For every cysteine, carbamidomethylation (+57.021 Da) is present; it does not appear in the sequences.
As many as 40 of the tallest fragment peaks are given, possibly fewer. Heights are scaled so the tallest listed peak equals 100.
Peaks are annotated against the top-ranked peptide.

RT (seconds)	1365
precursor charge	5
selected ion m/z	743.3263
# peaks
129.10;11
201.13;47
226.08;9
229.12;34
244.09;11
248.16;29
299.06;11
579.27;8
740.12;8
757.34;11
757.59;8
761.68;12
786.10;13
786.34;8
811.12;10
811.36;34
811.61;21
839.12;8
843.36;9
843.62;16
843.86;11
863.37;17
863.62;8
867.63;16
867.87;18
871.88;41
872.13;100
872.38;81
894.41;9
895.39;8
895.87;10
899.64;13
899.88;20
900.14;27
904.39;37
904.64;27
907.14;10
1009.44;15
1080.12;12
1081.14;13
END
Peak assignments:
* 248.16 = y2
* 579.27 = y5
* 894.41 = y8
* 1009.44 = y9
* 1081.14 = y29^3
* 229.12 = b2
* 129.10 = y1-18
* 201.13 = a2
Ranked matches:
1. VENETDEGDKAQDGENEKNSEKEQDSEVSEDTK (confidence 0.60)
2. another sequence or form (confidence 0.40)

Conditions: Source species: Homo sapiens. Proteins were proteolysed with trypsin. How were the ions fragmented? By HCD.